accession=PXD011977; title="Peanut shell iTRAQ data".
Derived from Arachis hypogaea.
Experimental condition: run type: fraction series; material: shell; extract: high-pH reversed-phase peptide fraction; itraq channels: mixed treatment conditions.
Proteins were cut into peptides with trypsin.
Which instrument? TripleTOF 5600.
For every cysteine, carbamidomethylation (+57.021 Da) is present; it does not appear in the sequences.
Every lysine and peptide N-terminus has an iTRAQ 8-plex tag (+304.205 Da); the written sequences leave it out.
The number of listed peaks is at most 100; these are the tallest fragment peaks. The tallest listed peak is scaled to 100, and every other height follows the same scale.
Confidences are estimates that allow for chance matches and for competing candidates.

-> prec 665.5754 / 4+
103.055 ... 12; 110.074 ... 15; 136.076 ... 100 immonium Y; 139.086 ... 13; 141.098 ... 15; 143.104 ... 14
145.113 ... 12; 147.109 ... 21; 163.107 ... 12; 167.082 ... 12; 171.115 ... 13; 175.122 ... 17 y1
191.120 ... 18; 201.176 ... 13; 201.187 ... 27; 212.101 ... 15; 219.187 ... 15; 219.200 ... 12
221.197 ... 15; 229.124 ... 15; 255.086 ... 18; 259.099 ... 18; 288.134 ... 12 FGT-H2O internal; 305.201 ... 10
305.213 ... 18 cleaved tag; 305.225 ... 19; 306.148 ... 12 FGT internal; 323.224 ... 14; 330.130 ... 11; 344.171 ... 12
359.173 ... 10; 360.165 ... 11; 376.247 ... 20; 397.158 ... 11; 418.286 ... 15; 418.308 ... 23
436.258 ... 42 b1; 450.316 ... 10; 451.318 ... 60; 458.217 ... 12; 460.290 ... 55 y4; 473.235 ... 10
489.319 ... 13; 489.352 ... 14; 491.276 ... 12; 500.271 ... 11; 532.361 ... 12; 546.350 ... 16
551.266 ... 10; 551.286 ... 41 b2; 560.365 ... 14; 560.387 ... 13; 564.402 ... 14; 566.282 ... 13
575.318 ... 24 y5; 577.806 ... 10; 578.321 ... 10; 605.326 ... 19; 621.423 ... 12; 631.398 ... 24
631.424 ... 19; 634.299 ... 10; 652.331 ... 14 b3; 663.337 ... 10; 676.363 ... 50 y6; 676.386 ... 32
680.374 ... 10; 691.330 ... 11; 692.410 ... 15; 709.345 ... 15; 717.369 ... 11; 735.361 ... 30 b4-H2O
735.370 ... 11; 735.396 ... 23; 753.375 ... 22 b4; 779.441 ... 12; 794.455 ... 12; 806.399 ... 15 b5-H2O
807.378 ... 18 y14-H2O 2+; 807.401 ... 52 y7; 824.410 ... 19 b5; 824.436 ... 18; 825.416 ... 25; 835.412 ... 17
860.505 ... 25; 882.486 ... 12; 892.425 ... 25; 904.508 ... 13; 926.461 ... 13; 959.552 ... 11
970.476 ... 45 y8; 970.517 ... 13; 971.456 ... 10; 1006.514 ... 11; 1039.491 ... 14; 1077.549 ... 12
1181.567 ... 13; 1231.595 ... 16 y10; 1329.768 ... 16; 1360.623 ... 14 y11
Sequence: MDTTAFGTAVENFYMTDAITR - very strong, 99%
Molecular formula: C109[13C]7H179N28[15N]O38S2
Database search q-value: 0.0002
Source protein: NADH dehydrogenase [ubiquinone] iron-sulfur protein 1, mitochondrial (Ahy_B03g062966, A0A444ZVU5)
Organism: Arachis hypogaea
Residues whose order the peaks leave open: F6-V10, N12-F13, A18-T20